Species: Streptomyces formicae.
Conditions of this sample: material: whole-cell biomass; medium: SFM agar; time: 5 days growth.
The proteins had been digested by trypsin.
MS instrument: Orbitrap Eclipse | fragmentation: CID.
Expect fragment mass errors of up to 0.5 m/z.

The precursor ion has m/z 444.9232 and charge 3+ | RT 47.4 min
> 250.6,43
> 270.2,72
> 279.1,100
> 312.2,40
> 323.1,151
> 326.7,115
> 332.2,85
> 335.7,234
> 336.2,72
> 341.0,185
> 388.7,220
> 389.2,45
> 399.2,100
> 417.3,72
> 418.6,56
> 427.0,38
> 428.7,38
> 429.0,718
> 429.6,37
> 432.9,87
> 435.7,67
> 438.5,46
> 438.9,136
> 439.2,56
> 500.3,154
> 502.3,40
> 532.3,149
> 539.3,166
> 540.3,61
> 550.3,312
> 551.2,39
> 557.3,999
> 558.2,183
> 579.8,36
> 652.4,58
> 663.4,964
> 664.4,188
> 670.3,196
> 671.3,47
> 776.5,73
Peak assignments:
- y2 +HR, 312.2
- y3 +S, 399.2
- y4 +T, 500.3
- y4^2, 250.6
- y5 +G, 557.3
- y5^2, 279.1
- y6 +L, 670.3
- y6^2, 335.7
- y8^2 +SL, 435.7
- b3 +[TMTpro]-GTS, 550.3
- b4 +L, 663.4
- b4^2, 332.2
- b5 +L, 776.5
- b5^2, 388.7
- b6^2 +G, 417.3
- b9^2 +TSH, 579.8
- y5-18, 539.3
- y5-18^2, 270.2
- y6-18, 652.4
- y6-18^2, 326.7
- b3-18, 532.3
- b8-18^2, 502.3
- parent-18^3, 438.9
- y5-18 iso1, 540.3
- b3 iso1, 551.2
- y5 iso1, 558.2
- b4 iso1, 664.4
- y6 iso1, 671.3
Peptide call: [TMTpro]-GTSLLGTSHR
Est. probability: 99%
Modifications: a TMTpro tag on the N-terminus
Molecular formula: C50[13C]7H98N16[15N]2O18
Monoisotopic mass: 1331.7482 Da
Cleavages seen: 8 of 9
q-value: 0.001
Specificity: one end was not made by the enzyme
Order not fixed by the main ion series: G1-T2